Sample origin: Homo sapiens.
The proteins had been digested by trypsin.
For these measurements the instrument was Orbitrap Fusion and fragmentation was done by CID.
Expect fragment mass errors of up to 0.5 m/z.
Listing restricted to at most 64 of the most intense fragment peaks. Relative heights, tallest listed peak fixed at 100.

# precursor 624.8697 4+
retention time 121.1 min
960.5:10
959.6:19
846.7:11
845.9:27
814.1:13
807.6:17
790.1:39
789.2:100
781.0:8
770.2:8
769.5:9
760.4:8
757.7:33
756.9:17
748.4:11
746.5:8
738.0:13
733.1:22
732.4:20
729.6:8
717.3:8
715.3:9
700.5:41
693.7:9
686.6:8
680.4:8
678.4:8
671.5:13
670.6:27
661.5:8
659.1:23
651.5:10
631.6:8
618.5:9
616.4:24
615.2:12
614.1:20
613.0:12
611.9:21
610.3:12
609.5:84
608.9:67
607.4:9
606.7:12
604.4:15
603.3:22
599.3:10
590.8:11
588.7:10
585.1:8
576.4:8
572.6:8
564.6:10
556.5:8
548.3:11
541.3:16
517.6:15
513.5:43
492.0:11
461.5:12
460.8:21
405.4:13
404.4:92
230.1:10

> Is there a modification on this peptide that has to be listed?
Yes, namely a TMT 6/10/11-plex tag on the N-terminus, oxidation on M8, a TMT 6/10/11-plex tag on K9 and carbamidomethylation on C12.

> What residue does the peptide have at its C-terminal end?
That is arginine (R).

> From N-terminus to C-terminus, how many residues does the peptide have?
Number of residues: 17.

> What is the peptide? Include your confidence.
- (+229.16)-IVVEHIIM(+15.99)K(+229.16)PAC(+57.02)PLFVR 98%

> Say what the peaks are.
- 404.4: b_5 2+
- 460.8: b_6 2+
- 513.5: a_3
- 590.8: b_8 2+
- 631.6: y_5
- 659.1: y_9 2+
- 670.6: b_4
- 671.5: b_4 iso1
- 760.4: b_9-H2O 2+
- 789.2: y_11 2+
- 807.6: b_5
- 845.9: y_12 2+
- 959.6: y_8
- 960.5: y_8 iso1

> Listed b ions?
b4, b5, b6 and b8.

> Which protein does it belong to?
Transmembrane protein 33 (TMEM33, P57088), residues 213 to 229.